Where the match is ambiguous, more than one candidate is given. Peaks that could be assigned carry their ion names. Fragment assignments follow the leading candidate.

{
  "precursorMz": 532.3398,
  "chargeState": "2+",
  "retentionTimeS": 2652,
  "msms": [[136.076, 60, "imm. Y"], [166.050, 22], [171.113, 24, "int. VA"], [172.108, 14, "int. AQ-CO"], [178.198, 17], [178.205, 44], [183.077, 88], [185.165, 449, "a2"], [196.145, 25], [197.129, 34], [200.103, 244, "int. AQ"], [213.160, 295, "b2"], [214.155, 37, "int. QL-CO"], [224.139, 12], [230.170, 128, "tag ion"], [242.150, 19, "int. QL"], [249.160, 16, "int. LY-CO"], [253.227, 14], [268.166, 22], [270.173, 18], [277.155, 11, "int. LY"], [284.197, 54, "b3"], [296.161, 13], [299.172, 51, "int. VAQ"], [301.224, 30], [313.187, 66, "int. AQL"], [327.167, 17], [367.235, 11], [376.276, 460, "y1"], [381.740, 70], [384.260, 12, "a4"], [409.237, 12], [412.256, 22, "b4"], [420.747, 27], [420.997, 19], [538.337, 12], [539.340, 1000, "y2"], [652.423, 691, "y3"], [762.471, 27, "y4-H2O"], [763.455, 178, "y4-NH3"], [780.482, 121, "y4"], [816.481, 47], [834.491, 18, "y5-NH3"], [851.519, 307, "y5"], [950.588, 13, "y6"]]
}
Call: LVAQLYK[TMT6plex], probability 99%
Calculated mass: 1062.6640 Da
Precursor error: +1.0 ppm
Backbone bonds with an ion: 6 of 6
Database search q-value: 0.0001
Source protein: Citrate synthase, mitochondrial (Cs, Q9CZU6)
Position in protein: 376-382
Organism: Mus musculus
Stretches of unproven order: none

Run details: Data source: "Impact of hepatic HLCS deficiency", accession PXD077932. Derived from Mus musculus. The sample: run type: fraction series; material: liver; genotype: Hlcs floxed; time: 24 h fasted; tmt mix: eGFP-injected control and iCre-injected Hlcs liver knockout; fraction: 6. Protein digestion was performed with trypsin. Instrument: Orbitrap Fusion Lumos, HCD.